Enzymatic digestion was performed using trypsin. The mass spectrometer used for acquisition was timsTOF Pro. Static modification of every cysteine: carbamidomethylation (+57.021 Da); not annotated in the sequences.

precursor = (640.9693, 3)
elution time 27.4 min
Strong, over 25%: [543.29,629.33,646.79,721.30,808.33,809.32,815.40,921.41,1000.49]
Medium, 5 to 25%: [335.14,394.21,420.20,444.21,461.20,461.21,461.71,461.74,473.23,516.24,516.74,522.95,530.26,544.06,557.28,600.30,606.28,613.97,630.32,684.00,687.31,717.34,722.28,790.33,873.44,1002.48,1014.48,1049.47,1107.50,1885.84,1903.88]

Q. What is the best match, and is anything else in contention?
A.
1. GKEASGVWGQLSDGESEGK 99%

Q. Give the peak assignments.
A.
921.41	y9
808.33	y8
721.30	y7
815.40	b8
629.33	b7
1000.49	b10
646.79	y12++
606.28	y6
557.28	b11++
461.21	y9++
687.31	y13-H2O++
530.26	b6
473.23	b5
790.33	y8-H2O
516.24	y10-H2O++
444.21	internal-QLSD
1049.47	y10
420.20	y4

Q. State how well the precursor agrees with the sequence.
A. m/z calculated: 640.9693. Resulting error: 0.0 ppm.

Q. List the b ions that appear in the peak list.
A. b5, b6, b7, b8, b10 and b11.

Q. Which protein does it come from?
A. DUF3052 domain-containing protein (CCNA_02657, A0A0H3CB58), residues 2 to 20.

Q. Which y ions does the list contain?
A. y4, y6, y7, y8, y9, y10 and y12.